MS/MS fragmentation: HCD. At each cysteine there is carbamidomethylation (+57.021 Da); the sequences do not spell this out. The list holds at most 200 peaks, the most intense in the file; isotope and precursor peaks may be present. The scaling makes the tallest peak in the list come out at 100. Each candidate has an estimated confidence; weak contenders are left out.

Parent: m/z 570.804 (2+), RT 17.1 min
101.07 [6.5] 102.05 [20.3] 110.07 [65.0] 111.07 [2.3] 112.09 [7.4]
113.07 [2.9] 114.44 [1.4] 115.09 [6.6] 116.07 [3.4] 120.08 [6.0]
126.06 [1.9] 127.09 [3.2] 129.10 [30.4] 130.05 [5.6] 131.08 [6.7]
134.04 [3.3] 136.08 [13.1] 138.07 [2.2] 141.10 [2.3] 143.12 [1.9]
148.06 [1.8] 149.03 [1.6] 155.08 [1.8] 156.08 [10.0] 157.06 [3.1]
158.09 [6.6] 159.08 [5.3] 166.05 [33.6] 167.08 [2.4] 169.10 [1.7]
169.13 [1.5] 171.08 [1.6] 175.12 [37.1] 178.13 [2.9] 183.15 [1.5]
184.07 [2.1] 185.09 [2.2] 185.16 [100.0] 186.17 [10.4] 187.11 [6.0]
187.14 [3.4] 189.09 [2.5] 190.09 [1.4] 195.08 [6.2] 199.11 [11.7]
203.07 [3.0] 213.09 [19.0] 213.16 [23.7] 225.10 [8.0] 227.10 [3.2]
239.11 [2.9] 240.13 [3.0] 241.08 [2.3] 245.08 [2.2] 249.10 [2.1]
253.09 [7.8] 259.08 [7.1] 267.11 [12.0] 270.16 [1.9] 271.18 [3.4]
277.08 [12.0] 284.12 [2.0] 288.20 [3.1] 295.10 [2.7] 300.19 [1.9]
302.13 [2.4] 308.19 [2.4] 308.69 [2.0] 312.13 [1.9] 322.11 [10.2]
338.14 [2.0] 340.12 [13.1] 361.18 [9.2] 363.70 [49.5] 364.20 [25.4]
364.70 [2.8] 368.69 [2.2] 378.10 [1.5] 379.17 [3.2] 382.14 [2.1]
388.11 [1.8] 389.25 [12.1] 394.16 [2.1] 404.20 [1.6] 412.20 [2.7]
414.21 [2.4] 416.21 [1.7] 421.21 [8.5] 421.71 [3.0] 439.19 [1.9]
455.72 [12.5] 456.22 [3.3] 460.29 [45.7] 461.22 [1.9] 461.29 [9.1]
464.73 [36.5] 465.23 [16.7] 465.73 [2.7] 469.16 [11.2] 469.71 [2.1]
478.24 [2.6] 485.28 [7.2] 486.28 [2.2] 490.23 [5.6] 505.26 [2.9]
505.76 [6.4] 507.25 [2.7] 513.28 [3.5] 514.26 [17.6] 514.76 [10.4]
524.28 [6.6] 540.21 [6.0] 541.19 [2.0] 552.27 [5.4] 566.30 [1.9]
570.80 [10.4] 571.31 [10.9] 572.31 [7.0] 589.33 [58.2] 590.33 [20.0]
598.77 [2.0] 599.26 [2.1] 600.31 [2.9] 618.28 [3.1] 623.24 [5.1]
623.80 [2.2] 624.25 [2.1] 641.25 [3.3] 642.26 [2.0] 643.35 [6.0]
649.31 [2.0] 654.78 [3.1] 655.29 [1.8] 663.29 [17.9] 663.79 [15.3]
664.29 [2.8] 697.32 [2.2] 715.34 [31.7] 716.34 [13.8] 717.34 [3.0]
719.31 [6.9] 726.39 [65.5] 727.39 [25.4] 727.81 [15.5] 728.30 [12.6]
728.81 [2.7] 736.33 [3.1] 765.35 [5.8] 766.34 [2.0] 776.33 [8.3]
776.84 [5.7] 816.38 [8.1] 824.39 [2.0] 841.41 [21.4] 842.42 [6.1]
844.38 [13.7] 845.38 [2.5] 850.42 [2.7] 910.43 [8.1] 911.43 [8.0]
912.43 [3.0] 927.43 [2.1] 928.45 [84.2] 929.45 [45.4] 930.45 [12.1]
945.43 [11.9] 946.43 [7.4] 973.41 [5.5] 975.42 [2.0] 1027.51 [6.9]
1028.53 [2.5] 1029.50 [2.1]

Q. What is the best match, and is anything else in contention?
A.
1) LVSDHEATLR, 0.99

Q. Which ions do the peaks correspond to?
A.
102.05 immonium E
110.07 immonium H
111.07 immonium H isotope
112.09 immonium R-NH3
158.09 y(1)-NH3+
169.10 int. VS-H2O
175.12 y(1)+
185.16 a(2)+
186.17 a(2)+ isotope
187.11 int. VS
203.07 int. SD
213.16 b(2)+
225.10 int. DH-CO
239.11 int. HE-CO
249.10 int. HE-H2O
253.09 int. DH
267.11 int. HE
271.18 y(2)-NH3+
284.12 int. VSD-H2O
288.20 y(2)+
300.19 b(3)+
302.13 int. VSD
322.11 int. SDH-H2O
338.14 int. HEA
340.12 int. SDH
363.70 y(6)++
364.20 y(6)++ isotope
364.70 y(6)++ 2nd isotope
382.14 int. DHE
389.25 y(3)+
412.20 y(7)-H2O++
421.21 y(7)++
421.71 y(7)++ isotope
439.19 int. VSDH
455.72 y(8)-H2O++
456.22 y(8)-H2O++ isotope
460.29 y(4)+
461.29 y(4)+ isotope
464.73 y(8)++
465.23 y(8)++ isotope
469.16 int. SDHE
505.26 y(9)-H2O++
514.26 y(9)++
514.76 y(9)++ isotope
524.28 a(5)+
552.27 b(5)+
570.80 p++
571.31 p++ isotope
589.33 y(5)+
590.33 y(5)+ isotope
726.39 y(6)+
727.39 y(6)+ isotope
824.39 y(7)-NH3+
841.41 y(7)+
842.42 y(7)+ isotope
910.43 y(8)-H2O+
911.43 y(8)-H2O+ isotope
912.43 y(8)-H2O+ 2nd isotope
928.45 y(8)+
929.45 y(8)+ isotope
930.45 y(8)+ 2nd isotope
1027.51 y(9)+

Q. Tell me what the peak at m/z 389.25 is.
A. m/z 389.25 = y(3)+; the last 3 residues (TLR), charge 1+.

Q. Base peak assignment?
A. Peak m/z 185.16 -> a(2)+: the first 2 residues (LV), charge 1+, minus CO.

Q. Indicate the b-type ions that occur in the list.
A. b2, b3 and b5.

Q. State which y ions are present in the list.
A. y1, y2, y3, y4, y5, y6, y7, y8 and y9.